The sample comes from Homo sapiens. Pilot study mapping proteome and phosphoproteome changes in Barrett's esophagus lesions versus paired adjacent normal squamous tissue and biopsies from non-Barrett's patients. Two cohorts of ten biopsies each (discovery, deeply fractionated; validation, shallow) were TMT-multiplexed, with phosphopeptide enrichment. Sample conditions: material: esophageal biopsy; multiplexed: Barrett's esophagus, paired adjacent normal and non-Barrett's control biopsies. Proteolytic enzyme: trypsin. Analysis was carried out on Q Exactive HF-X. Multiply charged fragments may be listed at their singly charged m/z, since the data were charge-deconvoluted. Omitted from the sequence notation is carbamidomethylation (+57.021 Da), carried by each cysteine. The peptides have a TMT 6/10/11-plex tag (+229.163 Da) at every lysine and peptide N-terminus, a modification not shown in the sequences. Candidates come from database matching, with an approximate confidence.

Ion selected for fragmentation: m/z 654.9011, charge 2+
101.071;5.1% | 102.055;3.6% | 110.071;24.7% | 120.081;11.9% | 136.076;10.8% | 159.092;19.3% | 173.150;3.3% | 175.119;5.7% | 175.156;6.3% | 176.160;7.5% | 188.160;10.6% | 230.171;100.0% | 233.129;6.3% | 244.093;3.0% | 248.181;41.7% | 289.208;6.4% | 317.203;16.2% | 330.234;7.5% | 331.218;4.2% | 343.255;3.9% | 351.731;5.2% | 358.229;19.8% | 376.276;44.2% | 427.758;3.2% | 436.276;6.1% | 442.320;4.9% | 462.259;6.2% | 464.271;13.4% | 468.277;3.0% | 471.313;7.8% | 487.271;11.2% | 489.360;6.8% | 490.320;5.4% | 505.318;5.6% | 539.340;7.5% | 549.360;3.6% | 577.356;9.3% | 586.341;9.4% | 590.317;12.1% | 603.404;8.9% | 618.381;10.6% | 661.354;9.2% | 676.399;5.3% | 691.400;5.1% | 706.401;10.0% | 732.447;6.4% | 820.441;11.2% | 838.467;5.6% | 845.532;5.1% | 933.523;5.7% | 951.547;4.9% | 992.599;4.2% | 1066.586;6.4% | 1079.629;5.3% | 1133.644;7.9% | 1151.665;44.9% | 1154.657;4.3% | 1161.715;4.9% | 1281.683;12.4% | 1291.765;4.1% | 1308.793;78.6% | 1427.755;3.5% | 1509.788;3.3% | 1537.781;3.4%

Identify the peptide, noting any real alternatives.
- SFLENLK (confidence 0.99)

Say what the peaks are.
102.055  imm. E
120.081  imm. F
230.171  whole tag
289.208  a(1)+
317.203  b(1)+
376.276  y(1)+
436.276  a(2)+
464.271  b(2)+
489.360  y(2)+
549.360  a(3)+
577.356  b(3)+
603.404  y(3)+
706.401  b(4)+
732.447  y(4)+
820.441  b(5)+
845.532  y(5)+
933.523  b(6)+
992.599  y(6)+
1308.793  prec+